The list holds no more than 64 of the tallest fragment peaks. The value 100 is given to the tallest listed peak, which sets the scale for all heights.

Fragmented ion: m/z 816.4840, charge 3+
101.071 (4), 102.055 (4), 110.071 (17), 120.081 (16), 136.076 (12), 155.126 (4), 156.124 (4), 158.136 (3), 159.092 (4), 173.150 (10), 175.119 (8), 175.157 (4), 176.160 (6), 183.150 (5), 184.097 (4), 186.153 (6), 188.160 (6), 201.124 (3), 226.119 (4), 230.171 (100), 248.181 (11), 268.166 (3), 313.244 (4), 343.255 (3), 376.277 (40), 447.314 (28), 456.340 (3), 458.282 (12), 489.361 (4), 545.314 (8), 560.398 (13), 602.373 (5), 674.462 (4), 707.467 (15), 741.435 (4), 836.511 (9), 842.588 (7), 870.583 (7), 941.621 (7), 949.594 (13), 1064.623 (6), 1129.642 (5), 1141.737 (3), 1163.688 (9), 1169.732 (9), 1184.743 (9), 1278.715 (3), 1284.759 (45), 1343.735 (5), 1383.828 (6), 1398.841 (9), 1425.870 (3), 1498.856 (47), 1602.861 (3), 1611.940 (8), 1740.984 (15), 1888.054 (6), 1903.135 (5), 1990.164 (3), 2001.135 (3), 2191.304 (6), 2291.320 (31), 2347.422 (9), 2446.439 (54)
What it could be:
- (tmt)-K(succ)SPVAK(tmt)DVDLEFLAK(tmt) | 0.90
Error: +0.4 ppm
Backbone bonds with an ion: 12 of 14
Source protein: Transitional endoplasmic reticulum ATPase (VCP, P55072)
Location: 663-677
Observed mass: 2446.430 Da
Order not fixed by the main ion series: P3-V4, A5-K6
Peaks accounted for: 376.277 y1; 447.314 y2; 560.398 y3; 707.467 y4; 836.511 y5; 949.594 y6; 1064.623 y7; 1163.688 y8; 1278.715 y9; 1903.135 y13; 1990.164 y14; 458.282 b1; 545.314 b2; 741.435 b4; 1169.732 b6; 1284.759 b7; 1383.828 b8; 1498.856 b9; 1611.940 b10; 1740.984 b11; 1888.054 b12; 2001.135 b13; 1141.737 a6; 268.166 internal-PVA; 102.055 Imm-E; 120.081 Imm-F; 230.171 cleaved tag

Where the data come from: The sample analysed here came from Homo sapiens. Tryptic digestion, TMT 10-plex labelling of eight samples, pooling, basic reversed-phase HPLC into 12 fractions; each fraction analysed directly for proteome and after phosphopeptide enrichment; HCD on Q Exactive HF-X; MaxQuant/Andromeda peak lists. Experimental condition: strain: iPSC line with NKX2-1 GFP and SFTPC tdTomato reporters; material: iPSC-derived alveolar epithelial type 2 cells; genotype: doxycycline-inducible KRAS G12D in AAVS1; extract: whole proteome; tmt mix: doxycycline vs vehicle. Proteins were digested with trypsin. Instrument used: Q Exactive HF-X. Fragments with a clear isotope pattern were recalculated as singly charged ions.